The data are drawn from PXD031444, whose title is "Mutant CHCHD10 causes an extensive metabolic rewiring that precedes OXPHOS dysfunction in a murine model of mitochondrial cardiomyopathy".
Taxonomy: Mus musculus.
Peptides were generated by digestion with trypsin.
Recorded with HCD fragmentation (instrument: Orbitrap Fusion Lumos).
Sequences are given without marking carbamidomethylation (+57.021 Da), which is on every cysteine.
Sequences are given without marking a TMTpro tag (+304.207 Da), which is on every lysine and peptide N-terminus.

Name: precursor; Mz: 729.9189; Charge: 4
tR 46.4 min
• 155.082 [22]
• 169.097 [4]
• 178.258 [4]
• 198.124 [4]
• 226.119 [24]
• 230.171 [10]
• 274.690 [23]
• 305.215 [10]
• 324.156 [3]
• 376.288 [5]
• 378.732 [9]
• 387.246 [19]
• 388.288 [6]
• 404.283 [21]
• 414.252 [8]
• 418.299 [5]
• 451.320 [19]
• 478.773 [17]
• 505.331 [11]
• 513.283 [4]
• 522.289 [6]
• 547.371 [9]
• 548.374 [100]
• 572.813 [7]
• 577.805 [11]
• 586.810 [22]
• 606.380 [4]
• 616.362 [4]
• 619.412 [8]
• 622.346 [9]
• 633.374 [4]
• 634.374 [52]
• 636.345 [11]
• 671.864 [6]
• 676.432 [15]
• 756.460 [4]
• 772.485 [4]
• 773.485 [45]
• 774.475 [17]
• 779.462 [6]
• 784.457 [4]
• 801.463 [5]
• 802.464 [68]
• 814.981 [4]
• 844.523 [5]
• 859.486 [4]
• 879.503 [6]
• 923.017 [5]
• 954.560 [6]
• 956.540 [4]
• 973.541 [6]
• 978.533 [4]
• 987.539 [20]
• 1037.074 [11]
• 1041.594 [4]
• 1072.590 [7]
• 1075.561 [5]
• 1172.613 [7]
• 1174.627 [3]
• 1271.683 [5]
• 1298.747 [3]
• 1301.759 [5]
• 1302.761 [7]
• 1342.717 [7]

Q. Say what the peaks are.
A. 451.320 is y1+, 548.374 is y2+, 274.690 is y2++, 619.412 is y3+, 676.432 is y4+, 773.485 is y5+, 387.246 is y5++, 844.523 is y6+, 404.283 is b1+, 505.331 is b2+, 634.374 is b3+, 802.464 is b5+, 779.462 is b9++, 814.981 is b10++, 879.503 is b11++, 923.017 is b12++, 987.539 is b13++, 1037.074 is b14++, 1072.590 is b15++, 756.460 is y5-NH3+, 378.732 is y5-NH3++, 414.252 is y6-NH3++, 1271.683 is y10-NH3+, 636.345 is y10-NH3++, 1342.717 is y11-NH3+, 671.864 is y11-NH3++, 616.362 is b3-H2O+, 784.457 is b5-H2O+, 978.533 is b13-H2O++, 376.288 is a1+, 606.380 is a3+, 774.475 is a5+, 155.082 is int(PG), 169.097 is int(PA), 226.119 is int(APG), 324.156 is int(PPE), 859.486 is int(PEKAE), 956.540 is int(PPEKAE), 305.215 is cleaved tag

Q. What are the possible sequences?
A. VTEPAPPEKAESEVAPGAPK (prob. 0.99)